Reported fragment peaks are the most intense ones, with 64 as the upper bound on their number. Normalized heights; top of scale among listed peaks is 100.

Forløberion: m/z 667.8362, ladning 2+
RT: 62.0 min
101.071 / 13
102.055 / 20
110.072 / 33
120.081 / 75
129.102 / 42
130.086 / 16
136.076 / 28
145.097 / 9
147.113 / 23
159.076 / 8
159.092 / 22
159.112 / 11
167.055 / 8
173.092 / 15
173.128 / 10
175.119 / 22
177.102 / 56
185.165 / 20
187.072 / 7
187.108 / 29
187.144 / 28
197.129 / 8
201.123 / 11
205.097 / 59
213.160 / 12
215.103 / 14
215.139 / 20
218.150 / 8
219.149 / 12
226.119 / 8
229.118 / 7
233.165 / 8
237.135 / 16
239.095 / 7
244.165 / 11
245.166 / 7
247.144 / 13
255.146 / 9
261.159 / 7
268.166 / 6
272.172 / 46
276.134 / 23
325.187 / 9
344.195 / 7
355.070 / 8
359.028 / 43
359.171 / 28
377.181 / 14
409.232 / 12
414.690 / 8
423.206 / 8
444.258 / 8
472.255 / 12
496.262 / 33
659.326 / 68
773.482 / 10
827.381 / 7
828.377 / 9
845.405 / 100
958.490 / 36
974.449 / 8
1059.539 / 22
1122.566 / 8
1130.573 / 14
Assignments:
m/z 110.07: imm. H
m/z 120.08: imm. F
m/z 136.08: imm. Y
m/z 145.10: internal AT-CO
m/z 159.09: imm. W
m/z 173.09: internal AT
m/z 175.12: y1
m/z 177.10: a2
m/z 187.14: internal TL-CO
m/z 197.13: internal TL-H2O
m/z 205.10: b2
m/z 215.14: internal TL
m/z 255.15: y2-NH3
m/z 272.17: y2
m/z 276.13: b3
m/z 359.17: b4-H2O
m/z 377.18: b4
m/z 409.23: y3
m/z 414.69: y6-NH3²⁺
m/z 423.21: y6²⁺
m/z 472.26: b5-H2O
m/z 496.26: y4
m/z 659.33: y5
m/z 828.38: y6-NH3
m/z 845.41: y6
m/z 958.49: y7
m/z 1059.54: y8
m/z 1130.57: y9
Peptide call: GFATLWYSHPR (prob. 0.99)
Formula: C64H87N17O15
Error: +0.8 ppm
Explained intensity: 64%
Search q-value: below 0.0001

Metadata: Species of origin: Drosophila melanogaster. Digestion of the proteins employed trypsin. The spectra come from Q Exactive, and fragmentation was by HCD.